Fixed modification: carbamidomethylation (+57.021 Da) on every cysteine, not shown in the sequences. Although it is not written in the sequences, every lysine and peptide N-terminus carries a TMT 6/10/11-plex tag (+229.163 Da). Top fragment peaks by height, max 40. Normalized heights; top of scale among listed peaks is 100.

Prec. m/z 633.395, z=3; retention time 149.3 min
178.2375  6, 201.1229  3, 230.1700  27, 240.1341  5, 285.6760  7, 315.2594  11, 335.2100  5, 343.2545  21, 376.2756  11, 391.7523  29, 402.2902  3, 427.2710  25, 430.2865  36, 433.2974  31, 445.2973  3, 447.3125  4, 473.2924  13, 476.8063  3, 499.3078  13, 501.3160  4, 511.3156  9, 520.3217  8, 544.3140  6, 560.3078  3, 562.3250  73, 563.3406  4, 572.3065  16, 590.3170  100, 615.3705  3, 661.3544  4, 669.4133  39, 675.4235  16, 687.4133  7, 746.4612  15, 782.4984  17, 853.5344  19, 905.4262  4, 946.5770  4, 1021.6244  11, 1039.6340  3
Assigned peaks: y1 +K = 376.2756, y2 +G = 433.2974, y4 +LE = 675.4235, y5 +A = 746.4612, y7 +SL = 946.5770, b3 +SGV = 473.2924, b5 +PV = 669.4133, b6 +L = 782.4984, b7 +A = 853.5344, b9 +VS = 1039.6340, b9-H2O = 1021.6244, a3 = 445.2973, intact tag = 230.1700
Top hit: SGVPVLAVSLALEGK
Certainty: almost certain, 99%
Could also be: nothing close
Share of listed intensity explained: 34% | From protein: Programmed cell death protein 4 (PDCD4, A0ABI7W1L7) | Location: 198-212 | Species: Felis catus | Residues whose order the peaks leave open: S1-V3, P4-V5, L12-E13

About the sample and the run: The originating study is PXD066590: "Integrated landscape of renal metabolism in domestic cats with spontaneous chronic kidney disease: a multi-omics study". Sample from Felis catus. Sample conditions: material: kidney medulla. Protease used: trypsin. Mass spectrometer: Orbitrap Fusion Lumos.